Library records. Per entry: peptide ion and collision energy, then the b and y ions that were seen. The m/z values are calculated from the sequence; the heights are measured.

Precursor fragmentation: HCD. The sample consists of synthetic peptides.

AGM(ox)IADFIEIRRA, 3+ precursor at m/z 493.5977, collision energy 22
129.066 4 b2
258.174 2 y4(2+)
276.101 30 b3
389.185 6 b4
452.772 10 y7(2+)
460.222 2 b5
510.285 18 y8(2+)
545.804 96 y9(2+)
602.346 100 y10(2+)
675.864 19 y11(2+)
704.374 16 y12(2+)

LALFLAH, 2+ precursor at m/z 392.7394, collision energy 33
156.077 100 y1
185.128 34 b2
227.114 50 y2
298.213 4 b3
340.198 19 y3
445.281 4 b4
487.266 18 y4
600.350 8 y5
671.388 4 y6

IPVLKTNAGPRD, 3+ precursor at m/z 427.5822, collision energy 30
211.144 6 b2
310.213 12 b3
387.199 12 y3
429.725 39 y8(2+)
444.220 27 y4
486.267 90 y9(2+)
515.257 20 y5
535.801 71 y10(2+)
584.328 100 y11(2+)
629.300 20 y6
730.348 65 y7
858.443 29 y8
971.527 24 y9
1070.595 2 y10

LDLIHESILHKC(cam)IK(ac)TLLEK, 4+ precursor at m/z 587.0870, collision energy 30
147.113 13 y1
229.118 24 b2
276.155 7 y2
342.202 11 b3
389.239 5 y3
475.615 2 y11(3+)
581.659 5 b14(3+)
585.334 3 y14(3+)
587.847 41 y9(2+)
603.371 10 y5
631.021 72 y15(3+)
656.376 21 y10(2+)
668.715 22 y16(3+)
706.410 43 y17(3+)
712.918 9 y11(2+)
721.388 2 b6
730.390 2 b12(2+)
744.752 100 y18(3+)
769.460 2 y12(2+)
812.976 10 y13(2+)
877.498 20 y14(2+)
921.504 6 b8
922.509 6 b15(2+)
946.027 20 y15(2+)
979.051 2 b16(2+)
1002.569 2 y16(2+)
1046.591 5 y8